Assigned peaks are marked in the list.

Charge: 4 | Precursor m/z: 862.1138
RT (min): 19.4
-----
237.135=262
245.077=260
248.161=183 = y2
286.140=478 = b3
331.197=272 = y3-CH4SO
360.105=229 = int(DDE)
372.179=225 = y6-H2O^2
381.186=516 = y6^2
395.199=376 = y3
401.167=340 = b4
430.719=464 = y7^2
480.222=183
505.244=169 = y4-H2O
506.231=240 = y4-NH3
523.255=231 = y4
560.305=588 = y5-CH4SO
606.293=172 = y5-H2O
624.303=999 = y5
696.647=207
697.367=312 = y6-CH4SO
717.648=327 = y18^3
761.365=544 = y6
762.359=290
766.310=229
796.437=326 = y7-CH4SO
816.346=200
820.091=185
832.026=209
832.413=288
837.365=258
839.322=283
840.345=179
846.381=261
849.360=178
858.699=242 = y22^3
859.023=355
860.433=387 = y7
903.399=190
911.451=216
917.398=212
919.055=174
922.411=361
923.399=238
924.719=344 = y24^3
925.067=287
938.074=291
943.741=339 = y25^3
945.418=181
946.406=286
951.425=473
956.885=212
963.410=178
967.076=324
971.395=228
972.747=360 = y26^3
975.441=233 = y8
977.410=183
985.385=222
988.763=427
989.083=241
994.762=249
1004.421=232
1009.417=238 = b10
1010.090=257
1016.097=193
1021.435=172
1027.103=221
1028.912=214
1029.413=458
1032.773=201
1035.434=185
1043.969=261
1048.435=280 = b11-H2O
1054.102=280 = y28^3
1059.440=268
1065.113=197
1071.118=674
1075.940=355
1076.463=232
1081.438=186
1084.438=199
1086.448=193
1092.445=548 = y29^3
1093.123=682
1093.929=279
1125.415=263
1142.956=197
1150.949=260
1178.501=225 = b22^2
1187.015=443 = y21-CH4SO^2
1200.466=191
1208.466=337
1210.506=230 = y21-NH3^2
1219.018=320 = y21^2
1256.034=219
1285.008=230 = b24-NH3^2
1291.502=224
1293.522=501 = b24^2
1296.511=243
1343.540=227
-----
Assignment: GLDDESGPTHGNDSGNHRHNEEDDVHTQM[+15.9949]TK
Certainty: 0.99
Not ruled out: none
Molecular formula: C135H205N47O58S | Monoisotopic mass: 3444.4257 Da | Precursor error: +0.1 ppm | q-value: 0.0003 | Species: Saccharomyces cerevisiae | Order not fixed by the main ion series: G1-L2, P8-T9, G11-D13, S14-E22, T30-K31

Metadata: Biological source: Saccharomyces cerevisiae. The study maps sites on the H3K79 methyltransferase Dot1p that are phosphorylated by the MAP kinase Hog1p, using in vitro kinase assays with dead-kinase controls (Hog1p-K52R, Hog1p-D144A) to rule out co-purified kinases. This entry holds one run: Dot1p purified from a yeast hog1 slt2 double-knockout strain. Recorded for this sample: material: purified Dot1p protein (gel band). The peptides come from proteins digested with trypsin. Note that the instrument was Q Exactive HF.